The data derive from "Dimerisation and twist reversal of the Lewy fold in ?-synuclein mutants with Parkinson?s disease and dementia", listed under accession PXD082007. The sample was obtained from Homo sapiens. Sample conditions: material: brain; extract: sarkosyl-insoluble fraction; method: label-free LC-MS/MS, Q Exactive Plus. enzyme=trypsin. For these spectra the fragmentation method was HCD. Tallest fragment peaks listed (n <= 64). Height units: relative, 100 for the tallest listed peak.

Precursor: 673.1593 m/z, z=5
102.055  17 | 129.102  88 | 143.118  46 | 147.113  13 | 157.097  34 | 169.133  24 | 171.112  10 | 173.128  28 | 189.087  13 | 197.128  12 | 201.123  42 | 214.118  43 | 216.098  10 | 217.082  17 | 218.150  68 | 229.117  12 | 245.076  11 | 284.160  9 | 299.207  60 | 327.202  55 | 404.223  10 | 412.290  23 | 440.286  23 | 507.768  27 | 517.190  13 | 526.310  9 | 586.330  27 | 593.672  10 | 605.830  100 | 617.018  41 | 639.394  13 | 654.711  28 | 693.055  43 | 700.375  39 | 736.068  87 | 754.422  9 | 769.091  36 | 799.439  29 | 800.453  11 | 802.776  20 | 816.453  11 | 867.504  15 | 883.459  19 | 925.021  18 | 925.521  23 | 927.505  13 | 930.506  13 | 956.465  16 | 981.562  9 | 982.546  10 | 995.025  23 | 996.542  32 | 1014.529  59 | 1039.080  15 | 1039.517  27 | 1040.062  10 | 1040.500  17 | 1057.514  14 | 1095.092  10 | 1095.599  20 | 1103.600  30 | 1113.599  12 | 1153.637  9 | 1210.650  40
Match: GVGIISEGNETVEDIAARLNIPVSQVNPRDAK (confidence 99%)
Modifications: none | Chemical formula: C143H241N43O50 | Monoisotopic mass: 3360.7637 Da | Bond coverage: 19 of 31 | Observed mass: 3360.760 Da
Annotated peaks:
m/z 102.055: E immonium
m/z 129.102: a2
m/z 143.118: internal GI-CO
m/z 147.113: y1
m/z 157.097: b2
m/z 169.133: internal PV-CO
m/z 171.112: internal GI
m/z 189.087: internal SE-CO
m/z 197.128: internal PV
m/z 201.123: y2-NH3
m/z 214.118: b3
m/z 216.098: internal SQ
m/z 217.082: internal SE
m/z 218.150: y2
m/z 229.117: internal VE
m/z 245.076: internal ED
m/z 284.160: internal PVS
m/z 299.207: a4
m/z 327.202: b4
m/z 404.223: y11³⁺
m/z 412.290: a5
m/z 440.286: b5
m/z 507.768: y9²⁺
m/z 586.330: y5
m/z 605.830: y11²⁺
m/z 617.018: y17³⁺
m/z 654.711: y18³⁺
m/z 693.055: y19³⁺
m/z 700.375: y6
m/z 736.068: y20³⁺
m/z 769.091: y21³⁺
m/z 799.439: y7
m/z 802.776: y22³⁺
m/z 925.021: y17²⁺
m/z 925.521: y17²⁺ M+1
m/z 927.505: y8
m/z 956.465: b10
m/z 981.562: y18²⁺
m/z 1014.529: y9
m/z 1039.080: y19²⁺
m/z 1057.514: b11
m/z 1095.092: y20-NH3²⁺
m/z 1095.599: y20-NH3²⁺ M+1
m/z 1103.600: y20²⁺
m/z 1113.599: y10
m/z 1210.650: y11